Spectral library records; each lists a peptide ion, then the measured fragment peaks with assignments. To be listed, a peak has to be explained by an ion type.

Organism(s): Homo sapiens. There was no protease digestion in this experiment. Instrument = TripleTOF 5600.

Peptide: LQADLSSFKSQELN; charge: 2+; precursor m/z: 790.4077
120.079 = 26.1 (imm(F))
133.061 = 22.3 (y1)
225.123 = 33.5 (b2-NH3)
229.123 = 23.3 (y2-NH3)
242.146 = 100.0 (b2)
345.142 = 39.8 (int. SQE)
428.223 = 27.2 (b4)
718.373 = 28.2 (y6)
865.442 = 21.9 (y7)
952.486 = 26.4 (y8)
1039.499 = 25.6 (y9)
1077.579 = 17.4 (b10)
1134.577 = 17.9 (y10-H2O)
1152.587 = 18.4 (y10)
1334.696 = 24.0 (b12)
1338.668 = 33.3 (y12)
1579.799 = 54.1 (precursor)
Certainty: 99%